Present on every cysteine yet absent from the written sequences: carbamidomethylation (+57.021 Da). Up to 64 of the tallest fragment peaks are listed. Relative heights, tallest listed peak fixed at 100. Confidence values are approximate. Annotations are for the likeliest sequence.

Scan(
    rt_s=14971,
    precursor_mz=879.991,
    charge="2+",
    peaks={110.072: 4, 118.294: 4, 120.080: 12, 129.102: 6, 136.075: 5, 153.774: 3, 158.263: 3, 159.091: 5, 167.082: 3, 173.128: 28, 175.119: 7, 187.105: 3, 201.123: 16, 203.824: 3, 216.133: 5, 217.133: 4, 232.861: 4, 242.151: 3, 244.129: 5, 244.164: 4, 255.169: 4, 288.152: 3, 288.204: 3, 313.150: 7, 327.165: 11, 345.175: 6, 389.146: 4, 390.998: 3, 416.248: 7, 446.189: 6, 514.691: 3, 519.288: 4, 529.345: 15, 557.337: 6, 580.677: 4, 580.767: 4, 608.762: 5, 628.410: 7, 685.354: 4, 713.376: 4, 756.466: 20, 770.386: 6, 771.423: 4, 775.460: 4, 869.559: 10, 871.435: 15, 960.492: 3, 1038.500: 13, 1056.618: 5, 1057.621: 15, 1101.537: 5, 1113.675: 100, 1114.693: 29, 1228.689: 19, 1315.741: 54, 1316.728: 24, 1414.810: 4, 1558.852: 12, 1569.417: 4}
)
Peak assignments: 175.12 [y1]; 288.20 [y2]; 529.35 [y4]; 628.41 [y5]; 756.47 [y6]; 869.56 [y7]; 1113.68 [y9]; 557.34 [y9(2+)]; 1228.69 [y10]; 1315.74 [y11]; 1414.81 [y12]; 1558.85 [y14]; 201.12 [b2]; 288.15 [b3]; 345.18 [b4]; 771.42 [y14-NH3(2+)]; 327.17 [b4-H2O]; 173.13 [a2]; 242.15 [int LQ]; 244.13 [int SGV]; 120.08 [immonium F]
Top hit: SISGVSDPFLQVQILR
Match confidence: 0.99
Theoretical neutral mass: 1757.9676 Da; Matched intensity: 60%; Bond coverage: 12 of 15; Protein match: AP-1 complex subunit gamma-like 2 (AP1G2, O75843); Organism: Homo sapiens; Observed mass: 1757.967 Da; Residues the ladder does not order: S1-I2, P8-F9, Q13-I14

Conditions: This one is from Homo sapiens. The sample: fraction: 04. Fragmentation type: HCD.